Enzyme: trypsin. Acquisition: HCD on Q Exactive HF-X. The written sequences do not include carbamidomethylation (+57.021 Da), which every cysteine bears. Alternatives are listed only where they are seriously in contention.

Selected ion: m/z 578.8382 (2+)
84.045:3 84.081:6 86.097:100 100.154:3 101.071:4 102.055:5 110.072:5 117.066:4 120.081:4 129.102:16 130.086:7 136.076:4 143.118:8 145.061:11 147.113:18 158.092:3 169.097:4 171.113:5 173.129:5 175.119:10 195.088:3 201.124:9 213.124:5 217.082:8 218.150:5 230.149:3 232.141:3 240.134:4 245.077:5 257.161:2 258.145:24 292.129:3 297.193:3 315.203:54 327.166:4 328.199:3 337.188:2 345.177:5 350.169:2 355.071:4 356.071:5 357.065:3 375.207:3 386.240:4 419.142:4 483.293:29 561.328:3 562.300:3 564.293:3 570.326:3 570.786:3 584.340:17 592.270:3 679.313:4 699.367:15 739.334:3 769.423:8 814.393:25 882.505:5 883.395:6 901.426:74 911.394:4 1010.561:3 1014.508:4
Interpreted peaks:
y1+: 147.113
b2+: 201.124
b7+: 769.423
b8+: 882.505
b9+: 1010.561
y1-H2O+: 129.102
y1-NH3+: 130.086
y2-H2O+: 257.161
y2-NH3+: 258.145
a2+: 173.129
p-NH3++: 570.326
imm. Q-NH3: 84.045
imm. K-NH3: 84.081
imm. L/I: 86.097
imm. Q: 101.071
Proposed peptide: SLNNNLILQK 0.65 or STSKKPAAAPAK 0.05